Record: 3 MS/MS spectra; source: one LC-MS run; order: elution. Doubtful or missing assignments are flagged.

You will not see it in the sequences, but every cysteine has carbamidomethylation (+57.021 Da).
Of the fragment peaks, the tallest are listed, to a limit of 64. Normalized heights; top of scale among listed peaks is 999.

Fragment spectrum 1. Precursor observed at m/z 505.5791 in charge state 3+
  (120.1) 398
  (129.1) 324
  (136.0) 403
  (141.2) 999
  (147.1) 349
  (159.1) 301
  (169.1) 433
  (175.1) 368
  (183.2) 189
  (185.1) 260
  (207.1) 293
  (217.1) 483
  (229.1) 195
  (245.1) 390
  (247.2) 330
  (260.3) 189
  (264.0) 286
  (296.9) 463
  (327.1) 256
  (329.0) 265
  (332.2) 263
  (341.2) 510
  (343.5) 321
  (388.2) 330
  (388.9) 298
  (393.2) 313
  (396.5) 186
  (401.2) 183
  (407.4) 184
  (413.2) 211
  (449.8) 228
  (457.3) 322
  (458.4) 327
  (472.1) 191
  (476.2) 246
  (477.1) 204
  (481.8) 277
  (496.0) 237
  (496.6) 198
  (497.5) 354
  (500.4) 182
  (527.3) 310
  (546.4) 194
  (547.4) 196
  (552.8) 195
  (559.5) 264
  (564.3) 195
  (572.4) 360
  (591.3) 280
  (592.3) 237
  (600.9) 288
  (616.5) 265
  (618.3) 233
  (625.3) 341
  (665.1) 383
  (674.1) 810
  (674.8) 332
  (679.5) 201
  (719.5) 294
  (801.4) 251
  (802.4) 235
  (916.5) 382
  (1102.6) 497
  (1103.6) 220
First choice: APPFSVDN[+0.9840]NDGRPK
Estimated probability: 0.55
Lower-ranked matches: APPFSVDNN[+0.9840]DGRPK (prob. 0.40)
Too few site-determining ions to place the modification firmly.
Ion assignments for the leading candidate: 120.1: imm. F, 129.1: y1-H2O, 141.2: a2, 147.1: y1, 169.1: b2, 401.2: y7++, 413.2: b4, 449.8: y12+++ or y8-H2O++, 457.3: y4, 500.4: b5, 572.4: y5, 616.5: y11-H2O++, 625.3: y11++, 674.1: y12++, 801.4: y7, 916.5: y8, 1102.6: y10, 1103.6: y10 isotope

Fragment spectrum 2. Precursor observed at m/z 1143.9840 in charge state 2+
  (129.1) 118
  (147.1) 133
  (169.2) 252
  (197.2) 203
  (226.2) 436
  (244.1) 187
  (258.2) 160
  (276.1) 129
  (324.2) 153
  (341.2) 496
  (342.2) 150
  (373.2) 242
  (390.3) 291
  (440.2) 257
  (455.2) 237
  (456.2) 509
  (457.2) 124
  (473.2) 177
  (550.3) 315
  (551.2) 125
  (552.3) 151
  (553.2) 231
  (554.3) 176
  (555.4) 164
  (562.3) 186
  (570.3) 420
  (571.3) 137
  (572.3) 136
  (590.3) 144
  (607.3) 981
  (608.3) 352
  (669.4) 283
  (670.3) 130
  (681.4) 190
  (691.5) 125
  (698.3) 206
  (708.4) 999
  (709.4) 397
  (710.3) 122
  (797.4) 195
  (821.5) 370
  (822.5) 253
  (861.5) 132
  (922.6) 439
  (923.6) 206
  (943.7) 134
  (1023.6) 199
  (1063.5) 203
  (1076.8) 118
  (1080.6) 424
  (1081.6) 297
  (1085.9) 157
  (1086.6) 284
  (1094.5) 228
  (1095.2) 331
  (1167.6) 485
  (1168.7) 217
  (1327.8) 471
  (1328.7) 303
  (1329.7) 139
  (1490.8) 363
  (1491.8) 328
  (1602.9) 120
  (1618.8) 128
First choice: VPQDNN[+0.9840]QYCSGTTLTGCNEK
Estimated probability: 0.55
Lower-ranked matches: VPQDN[+0.9840]NQYCSGTTLTGCNEK (prob. 0.40)
Too few site-determining ions to place the modification firmly.
Ion assignments for the leading candidate: 147.1: y1, 169.2: a2, 197.2: b2, 258.2: y2-H2O, 276.1: y2, 373.2: y3-NH3, 390.3: y3, 440.2: b4, 550.3: y4, 551.2: y4 isotope, 590.3: y5-NH3, 607.3: y5, 608.3: y5 isotope, 669.4: b6, 670.3: b6 isotope, 691.5: y6-NH3, 708.4: y6, 709.4: y6 isotope, 797.4: b7, 821.5: y7, 822.5: y7 isotope, 922.6: y8, 923.6: y8 isotope, 1023.6: y9, 1063.5: y10-NH3, 1080.6: y10, 1081.6: y10 isotope, 1094.5: y19++, 1167.6: y11, 1168.7: y11 isotope, 1327.8: y12, 1328.7: y12 isotope, 1490.8: y13, 1491.8: y13 isotope, 1618.8: y14

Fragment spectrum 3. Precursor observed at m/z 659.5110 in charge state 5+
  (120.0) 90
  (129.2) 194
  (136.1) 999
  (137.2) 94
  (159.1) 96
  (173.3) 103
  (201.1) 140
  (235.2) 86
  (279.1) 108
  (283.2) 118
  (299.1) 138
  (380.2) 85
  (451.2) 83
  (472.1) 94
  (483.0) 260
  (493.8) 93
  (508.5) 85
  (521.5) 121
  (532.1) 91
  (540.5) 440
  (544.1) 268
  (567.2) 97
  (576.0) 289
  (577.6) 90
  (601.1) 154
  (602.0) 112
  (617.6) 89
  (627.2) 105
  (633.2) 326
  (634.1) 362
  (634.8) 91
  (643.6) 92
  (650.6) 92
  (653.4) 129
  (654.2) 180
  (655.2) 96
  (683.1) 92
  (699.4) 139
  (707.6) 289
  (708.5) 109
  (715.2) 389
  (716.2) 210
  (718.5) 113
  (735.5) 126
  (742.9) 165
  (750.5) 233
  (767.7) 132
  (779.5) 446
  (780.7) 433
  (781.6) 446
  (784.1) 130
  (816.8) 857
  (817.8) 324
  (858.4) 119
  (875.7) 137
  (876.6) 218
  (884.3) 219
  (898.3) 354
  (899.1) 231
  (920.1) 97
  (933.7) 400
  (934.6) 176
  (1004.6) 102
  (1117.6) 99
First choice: YYAAAHNLRPQQFAYAYDAN[+0.9840]GKPM[+15.9949]SWSR
Estimated probability: 0.85
Lower-ranked matches: other (prob. 0.15)
Mass error: +1.1 ppm
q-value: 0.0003
Ion assignments: 120.0: imm. F, 136.1: imm. Y, 159.1: imm. W, 299.1: a2, 380.2: b3-H2O, 451.2: b4-H2O, 483.0: y8++, 540.5: y9++ or b5, 576.0: y10++, 633.2: y11++, 643.6: b11++, 707.6: b12++, 715.2: y12++ or b18+++, 750.5: y13++, 779.5: y6, 816.8: b14++, 898.3: b15++, 933.7: b16++, 1117.6: y19++

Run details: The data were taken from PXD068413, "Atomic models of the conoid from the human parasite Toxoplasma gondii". The sample analysed here came from Toxoplasma gondii. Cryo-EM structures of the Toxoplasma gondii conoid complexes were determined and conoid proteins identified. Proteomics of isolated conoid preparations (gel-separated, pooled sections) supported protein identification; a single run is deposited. Protein digestion was performed with trypsin. The mass spectrometer was Orbitrap Eclipse. The fragment scans are low resolution (about ±0.5 m/z).